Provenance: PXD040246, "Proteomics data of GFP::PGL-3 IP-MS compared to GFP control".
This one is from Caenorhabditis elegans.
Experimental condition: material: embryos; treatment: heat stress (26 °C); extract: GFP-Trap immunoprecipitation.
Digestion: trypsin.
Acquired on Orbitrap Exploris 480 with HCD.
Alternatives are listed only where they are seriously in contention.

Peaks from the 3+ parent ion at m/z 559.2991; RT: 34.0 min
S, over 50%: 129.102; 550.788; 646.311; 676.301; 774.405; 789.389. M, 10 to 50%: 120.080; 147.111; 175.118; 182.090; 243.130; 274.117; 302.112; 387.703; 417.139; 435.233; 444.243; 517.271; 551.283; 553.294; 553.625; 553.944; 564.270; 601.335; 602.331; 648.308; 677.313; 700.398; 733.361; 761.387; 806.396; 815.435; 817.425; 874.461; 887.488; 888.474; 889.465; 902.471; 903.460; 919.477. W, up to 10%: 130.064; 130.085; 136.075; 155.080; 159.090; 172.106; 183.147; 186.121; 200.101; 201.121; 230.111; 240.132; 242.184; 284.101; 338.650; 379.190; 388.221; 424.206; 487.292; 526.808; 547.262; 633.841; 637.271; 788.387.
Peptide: NRFEEILKEENVR
Confidence in the match: high
Mods: none | Precursor mass error: +3.9 ppm | Intensity explained: 44% | Bonds covered: 8 of 12 | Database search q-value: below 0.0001 | Measured neutral mass: 1674.875 Da | Stretches of unproven order: N1-E4, N11-V12
Peak labels:
mz,ion
120.080,Imm-F
175.118,y1
242.184,int. LK
243.130,int. EI
338.650,b5^2
379.190,y6-NH3^2
387.703,y6^2
388.221,y3
444.243,y7^2
517.271,y4
547.262,b4
553.294,precursor-H2O^3
553.625,precursor-NH3^3
646.311,y5
648.308,a5
676.301,b5
761.387,a6
774.405,y6
789.389,b6
887.488,y7
902.471,b7